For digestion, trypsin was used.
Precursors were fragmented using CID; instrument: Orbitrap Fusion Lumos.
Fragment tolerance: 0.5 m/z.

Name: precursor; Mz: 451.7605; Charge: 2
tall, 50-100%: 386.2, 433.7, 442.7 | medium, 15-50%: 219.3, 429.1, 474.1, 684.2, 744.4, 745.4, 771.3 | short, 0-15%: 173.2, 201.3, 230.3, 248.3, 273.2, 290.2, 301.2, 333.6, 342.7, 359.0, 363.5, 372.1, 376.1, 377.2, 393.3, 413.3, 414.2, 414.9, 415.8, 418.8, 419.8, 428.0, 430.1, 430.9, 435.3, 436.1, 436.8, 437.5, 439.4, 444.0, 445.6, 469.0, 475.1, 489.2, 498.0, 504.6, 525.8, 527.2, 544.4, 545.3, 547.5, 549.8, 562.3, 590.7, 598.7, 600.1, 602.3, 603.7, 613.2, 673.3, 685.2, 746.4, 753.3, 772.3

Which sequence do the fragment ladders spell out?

The precursor has m/z 451.7605 and charge 2+, which gives a neutral mass of 901.506 Da.

Reading from the C-terminal end, the y series starts at water plus a proton (19.018):
y(n) 290.2: +271.2 = a gap that may be D + R (this step gives no order)
y(n) 377.2: +87.0 = S
y(n) 474.1: +96.9 = P
y(n) 602.3: +128.2 = Q
Spacing between the final y ion and MH+: 300.2 = A with the terminal +229.16

b ions in order from the N-terminus, measured from a proton (1.007):
b1 301.2: +300.2 = A with the terminal +229.16
b2 429.1: +127.9 = Q
b4 613.2: +184.1 = a gap that may be A + L/I, or P + S (this step gives no order)
b5 684.2: +71.0 = A
b6 771.3: +87.1 = S
Beyond the last b ion, up to the whole peptide (MH+, less water): 113.2 = L/I

[+229.1629]-AQPSASL matches; calculated mass 901.507 Da. Caveat: nothing in these steps tells L from I.

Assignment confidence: almost certain, 99%
Fragment annotation: 290.2 is y3 +ASL, 377.2 is y4 +S, 474.1 is y5 +P, 602.3 is y6 +Q, 301.2 is b1 +[+229.1629]-A, 429.1 is b2 +Q, 613.2 is b4 +PS, 684.2 is b5 +A, 771.3 is b6 +S, 359.0 is y4-H2O, 753.3 is b6-H2O, 442.7 is p-H2O++, 430.1 is b2 M+1, 475.1 is y5 M+1, 685.2 is b5 M+1, 772.3 is b6 M+1